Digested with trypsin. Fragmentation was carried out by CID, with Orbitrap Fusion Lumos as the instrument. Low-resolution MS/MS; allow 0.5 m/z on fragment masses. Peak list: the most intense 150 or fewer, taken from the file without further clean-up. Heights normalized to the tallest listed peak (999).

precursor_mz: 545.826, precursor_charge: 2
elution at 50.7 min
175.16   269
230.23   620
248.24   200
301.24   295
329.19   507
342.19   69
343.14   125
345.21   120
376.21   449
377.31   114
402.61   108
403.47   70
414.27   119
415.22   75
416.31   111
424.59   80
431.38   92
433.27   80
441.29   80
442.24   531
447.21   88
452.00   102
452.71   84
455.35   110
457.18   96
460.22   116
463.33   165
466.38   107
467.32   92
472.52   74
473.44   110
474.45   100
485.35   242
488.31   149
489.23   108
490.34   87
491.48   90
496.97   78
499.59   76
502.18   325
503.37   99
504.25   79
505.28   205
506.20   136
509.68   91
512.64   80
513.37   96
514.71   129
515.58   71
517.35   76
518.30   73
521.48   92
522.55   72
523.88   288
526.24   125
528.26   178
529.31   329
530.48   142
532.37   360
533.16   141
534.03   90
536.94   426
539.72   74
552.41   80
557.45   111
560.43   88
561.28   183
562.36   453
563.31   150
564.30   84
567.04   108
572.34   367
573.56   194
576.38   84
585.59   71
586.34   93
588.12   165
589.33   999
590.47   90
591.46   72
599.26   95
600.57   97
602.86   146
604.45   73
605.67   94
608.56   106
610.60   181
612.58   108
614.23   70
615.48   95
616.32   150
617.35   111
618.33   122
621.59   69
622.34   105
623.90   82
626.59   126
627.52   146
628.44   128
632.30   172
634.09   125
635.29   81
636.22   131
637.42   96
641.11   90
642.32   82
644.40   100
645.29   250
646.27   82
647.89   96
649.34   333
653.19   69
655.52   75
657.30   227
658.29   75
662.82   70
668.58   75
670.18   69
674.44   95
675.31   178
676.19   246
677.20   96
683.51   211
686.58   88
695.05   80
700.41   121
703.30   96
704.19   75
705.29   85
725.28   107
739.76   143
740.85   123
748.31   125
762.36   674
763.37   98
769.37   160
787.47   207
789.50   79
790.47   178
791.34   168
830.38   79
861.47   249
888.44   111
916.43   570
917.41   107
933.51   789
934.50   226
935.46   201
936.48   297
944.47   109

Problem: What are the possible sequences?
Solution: [+229.1629]-VLFPTER [90%]

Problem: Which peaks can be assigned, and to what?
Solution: y1 at 175.16, a1 at 301.24, b1 at 329.19, a2 at 414.27, b2 at 442.24, y4 at 502.18, y4 isotope at 503.37, precursor-H2O 2+ at 536.94, a3 at 561.28, b3 at 589.33, b3 isotope at 590.47, y5 at 649.34, y6 at 762.36, y6 isotope at 763.37, b5 at 787.47, b6 at 916.43, b6 isotope at 917.41

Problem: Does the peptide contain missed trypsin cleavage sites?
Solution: No missed cleavages.

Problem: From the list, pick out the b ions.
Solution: b1, b2, b3, b5 and b6.

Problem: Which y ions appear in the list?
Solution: y1, y4, y5 and y6.